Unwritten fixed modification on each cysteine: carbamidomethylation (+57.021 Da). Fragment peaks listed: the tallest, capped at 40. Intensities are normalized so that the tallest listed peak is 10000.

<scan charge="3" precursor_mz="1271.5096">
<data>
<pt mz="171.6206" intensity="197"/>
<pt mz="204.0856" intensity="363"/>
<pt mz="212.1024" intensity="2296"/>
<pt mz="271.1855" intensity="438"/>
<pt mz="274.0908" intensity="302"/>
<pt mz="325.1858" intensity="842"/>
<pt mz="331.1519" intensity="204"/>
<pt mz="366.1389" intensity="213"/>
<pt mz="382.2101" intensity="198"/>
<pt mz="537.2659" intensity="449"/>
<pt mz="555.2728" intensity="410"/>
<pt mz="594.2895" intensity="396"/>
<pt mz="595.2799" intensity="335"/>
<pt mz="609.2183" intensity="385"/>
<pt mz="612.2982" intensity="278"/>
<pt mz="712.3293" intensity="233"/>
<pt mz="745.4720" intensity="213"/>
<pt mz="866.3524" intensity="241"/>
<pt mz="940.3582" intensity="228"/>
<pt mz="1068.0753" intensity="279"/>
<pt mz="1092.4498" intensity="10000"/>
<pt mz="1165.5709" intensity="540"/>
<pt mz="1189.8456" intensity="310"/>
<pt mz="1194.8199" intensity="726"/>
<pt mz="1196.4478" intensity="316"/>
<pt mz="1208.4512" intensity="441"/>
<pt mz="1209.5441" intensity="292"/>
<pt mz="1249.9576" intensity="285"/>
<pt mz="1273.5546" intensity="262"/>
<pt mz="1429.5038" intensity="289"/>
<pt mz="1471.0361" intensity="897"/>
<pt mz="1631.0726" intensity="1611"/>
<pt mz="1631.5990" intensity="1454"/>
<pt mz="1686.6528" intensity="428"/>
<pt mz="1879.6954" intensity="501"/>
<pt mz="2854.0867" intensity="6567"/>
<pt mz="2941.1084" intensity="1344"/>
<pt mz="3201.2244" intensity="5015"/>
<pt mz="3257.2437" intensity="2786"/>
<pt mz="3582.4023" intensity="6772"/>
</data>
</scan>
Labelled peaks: {"y9": 1092.4498, "y31": 3582.4023, "y24": 2854.0867, "y27": 3201.2244, "int. PN": 212.1024, "y25": 2941.1084, "y25^2": 1471.0361, "int. PNL": 325.1858, "b5-18": 537.2659, "b5": 555.2728, "b6-18": 594.2895, "y4": 609.2183, "b6-17": 595.2799, "b6": 612.2982, "y7": 866.3524}
Leading candidate: ETPNLGPYSPCVLCACN(+0.98)GHSETCDPETGVCNCR
Probability: 40%
Neutral mass: 3811.507 Da

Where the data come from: The biological material was derived from Homo sapiens. Sample details: material: kidney glomeruli (laser-microdissected, FFPE biopsy); clinical group: control (time zero kidney transplant). The digest was prepared with trypsin. Instrument of acquisition: Q Exactive.